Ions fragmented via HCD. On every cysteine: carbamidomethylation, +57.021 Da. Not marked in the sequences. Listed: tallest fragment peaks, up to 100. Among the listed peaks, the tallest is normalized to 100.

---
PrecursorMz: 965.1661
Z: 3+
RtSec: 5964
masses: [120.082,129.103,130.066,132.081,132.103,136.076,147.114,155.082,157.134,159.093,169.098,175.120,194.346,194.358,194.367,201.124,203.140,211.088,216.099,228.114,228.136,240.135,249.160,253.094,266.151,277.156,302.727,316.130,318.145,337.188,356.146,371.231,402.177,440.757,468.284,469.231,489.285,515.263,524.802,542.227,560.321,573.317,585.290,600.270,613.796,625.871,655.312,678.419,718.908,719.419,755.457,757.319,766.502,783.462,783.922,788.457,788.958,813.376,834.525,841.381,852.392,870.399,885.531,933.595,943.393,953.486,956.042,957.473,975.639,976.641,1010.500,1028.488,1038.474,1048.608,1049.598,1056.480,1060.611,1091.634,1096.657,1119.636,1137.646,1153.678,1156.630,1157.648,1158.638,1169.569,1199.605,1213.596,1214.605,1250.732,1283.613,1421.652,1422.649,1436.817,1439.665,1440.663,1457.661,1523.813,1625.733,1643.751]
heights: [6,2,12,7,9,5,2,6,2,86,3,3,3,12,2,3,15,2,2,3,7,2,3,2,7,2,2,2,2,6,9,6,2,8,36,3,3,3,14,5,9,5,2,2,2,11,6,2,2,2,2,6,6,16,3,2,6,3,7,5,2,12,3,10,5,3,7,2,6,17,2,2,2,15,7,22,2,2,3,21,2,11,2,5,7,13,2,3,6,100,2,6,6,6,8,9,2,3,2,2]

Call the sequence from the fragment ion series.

Taking the precursor at m/z 965.1661 with its charge of 3+, we get a neutral mass of 2892.476 Da.

y ions in order from the C-terminus, measured from water plus a proton (19.018):
y1 132.103: +113.085 = L/I
y2 203.140: +71.037 = A
y4 371.231: +168.091 = a gap consistent with A + P
y5 468.284: +97.053 = P
y7 678.419: +210.135 = a gap consistent with L/I + P
y8 834.525: +156.106 = R
y9 933.595: +99.070 = V
y10 1096.657: +163.062 = Y
y11 1153.678: +57.021 = G
y12 1250.732: +97.054 = P
y13 1436.817: +186.085 = W
Step from the final y ion to the whole peptide (MH+): 1456.67 = an unresolved gap

b ladder (N-terminus first), start = proton (1.007):
b(n) 469.231: +468.224 = an unresolved gap
b(n) 655.312: +186.081 = W
b(n) 870.399: +215.087 = a gap consistent with N + T, or Q + S
b(n) 1056.480: +186.081 = W
b(n) 1169.569: +113.089 = L/I
b(n) 1283.613: +114.044 = a gap consistent with N, or G + G
b(n) 1643.751: +360.138 = an unresolved gap

Given the precursor mass, the b ion at 1283.613 and the y ion at 1436.817 break bonds that are 174.06 apart: a gap consistent with S + S

Reading, N- to C-terminus: <468.224>W<215.087>WL<114.044><174.06>WPGYVR<210.135>P<168.091>AL (unresolved stretches are given as masses). L = Leu or Ile.

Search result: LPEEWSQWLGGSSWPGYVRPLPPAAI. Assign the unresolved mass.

468.224 = LPEE (calculated 468.222)
215.087 = SQ (calculated 215.091)
114.044 = GG (calculated 114.043)
174.06 = SS (calculated 174.064)
210.135 = PL (calculated 210.137)
168.091 = PA (calculated 168.090)
Total: 2892.460 Da calculated, 2892.476 Da from the precursor.

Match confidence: 0.99
Explained peaks: 1250.732 -> y12+ | 159.093 -> imm(W) | 468.284 -> y5+ | 1056.480 -> b8+ | 203.140 -> y2+ | 1169.569 -> b9+ | 870.399 -> b7+ | 1153.678 -> y11+ | 625.871 -> y12++ | 933.595 -> y9+ | 132.103 -> y1+ | 1440.663 -> b13-NH3+ | 356.146 -> int PEE | 1439.665 -> b13-H2O+ | 228.136 -> int LGG | 266.151 -> int PPA | 834.525 -> y8+ | 337.188 -> int PPAA | 757.319 -> int PEEWSQ | 1436.817 -> y13+ | 655.312 -> b5+ | 155.082 -> int PG | 371.231 -> y4+ | 136.076 -> imm(Y) | 573.317 -> int PGYVR | 542.227 -> int PEEW | 1096.657 -> y10+ | 1213.596 -> b21++ | 169.098 -> int PA | 469.231 -> b4+ | 515.263 -> int SQWL | 240.135 -> int PAA | 1643.751 -> b14+ | 678.419 -> y7+ | 1028.488 -> a8+ | 1038.474 -> b8-H2O+ | 216.099 -> int SQ | 1625.733 -> b14-H2O+ | 318.145 -> int PGY | 1283.613 -> b11+ | 852.392 -> b7-H2O+ | 718.908 -> y13++ | 402.177 -> int WSQ | 316.130 -> int EW